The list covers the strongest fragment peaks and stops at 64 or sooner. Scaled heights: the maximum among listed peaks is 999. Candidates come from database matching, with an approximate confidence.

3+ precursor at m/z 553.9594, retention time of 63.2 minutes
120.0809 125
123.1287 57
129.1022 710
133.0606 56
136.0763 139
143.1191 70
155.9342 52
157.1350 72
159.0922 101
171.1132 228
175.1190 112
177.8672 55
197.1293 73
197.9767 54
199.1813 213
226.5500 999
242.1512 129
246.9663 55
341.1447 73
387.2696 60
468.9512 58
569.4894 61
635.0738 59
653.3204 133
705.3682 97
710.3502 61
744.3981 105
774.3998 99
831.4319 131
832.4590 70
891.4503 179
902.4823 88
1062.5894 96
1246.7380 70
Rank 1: IGALGDGGKWIC(cam)GLSR (0.90)
PTMs: carbamidomethylation on C12 | Molecular formula: C72H118N22O21S | Calculated monoisotopic mass: 1658.8563 Da | Error: +0.1 ppm | Bonds covered: 6 of 15 | Neutral mass: 1658.856 Da | Order not fixed by the main ion series: I1-G2, G5-K9, I11-S15
Peak labels: y1 at 175.1190; y6 at 705.3682; y7 at 891.4503; y12^2 at 653.3204; b2 at 171.1132; b3 at 242.1512; a2 at 143.1191; immonium W at 159.0922

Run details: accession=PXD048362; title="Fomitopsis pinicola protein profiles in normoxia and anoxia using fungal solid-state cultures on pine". The sample was prepared from Fomitopsis pinicola. Proteins were cut into peptides with trypsin. Source instrument: Orbitrap Exploris 480.